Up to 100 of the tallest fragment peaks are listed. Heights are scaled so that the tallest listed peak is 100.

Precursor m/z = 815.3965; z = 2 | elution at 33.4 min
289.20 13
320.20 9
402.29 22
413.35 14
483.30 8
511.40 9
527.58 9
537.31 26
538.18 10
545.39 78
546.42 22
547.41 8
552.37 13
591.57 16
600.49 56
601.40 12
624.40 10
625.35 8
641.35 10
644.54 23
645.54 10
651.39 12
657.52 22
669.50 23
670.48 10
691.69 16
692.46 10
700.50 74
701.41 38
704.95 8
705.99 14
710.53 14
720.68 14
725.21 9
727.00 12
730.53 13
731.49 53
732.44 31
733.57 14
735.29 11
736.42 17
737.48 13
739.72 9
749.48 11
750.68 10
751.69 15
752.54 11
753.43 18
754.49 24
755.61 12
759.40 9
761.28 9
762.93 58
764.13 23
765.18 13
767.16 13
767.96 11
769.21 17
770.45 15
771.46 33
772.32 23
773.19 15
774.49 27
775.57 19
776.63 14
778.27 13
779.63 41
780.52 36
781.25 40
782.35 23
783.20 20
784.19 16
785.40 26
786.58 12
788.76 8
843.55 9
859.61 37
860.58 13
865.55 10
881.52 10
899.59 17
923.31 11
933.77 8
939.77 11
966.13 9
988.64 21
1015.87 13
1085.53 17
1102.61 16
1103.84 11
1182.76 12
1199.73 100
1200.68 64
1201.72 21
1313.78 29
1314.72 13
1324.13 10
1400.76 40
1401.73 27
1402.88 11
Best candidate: TQSNPNEQSVE[+14.0157]LNR (confidence 90%)
Modifications: methylation on E11; Formula: C65H108N22O27; Monoisotopic mass: 1628.7754 Da; Explained intensity: 41%; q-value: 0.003; Taxon: Arabidopsis thaliana; Measured neutral mass: 1628.778 Da; Order taken from the database: T1-Q2, L12-R14
Labelled peaks: y2 or a3 289.20, y3 402.29, b4-H2O 413.35, b5-NH3 511.40, y4 545.39, y4 13C 546.42, y10(2+) 600.49, b6-H2O 624.40, y5 644.54, y5 13C 645.54, y11(2+) 657.52, y6 731.49, y6 13C 732.44, b7-H2O 753.43, b7 771.46, y7 859.61, y7 13C 860.58, b8-H2O 881.52, b8 899.59, y8 988.64, b10 1085.53, y9 1102.61, y10 1199.73, y10 13C 1200.68, y11 1313.78, y11 13C 1314.72, y12 1400.76, y12 13C 1401.73

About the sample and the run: Organism of origin: Arabidopsis thaliana. Recorded for this sample: strain: Col-0; material: whole seedlings; genotype: wild type; treatment: GFP-Trap pull-down; time: 2 weeks; medium: half-strength MS agar; extract: GFP-Trap co-immunoprecipitate, in-gel trypsin digest. Digested with trypsin. Acquisition details: instrument LTQ Orbitrap Velos, fragmentation CID. Fragment tolerance: 0.5 m/z.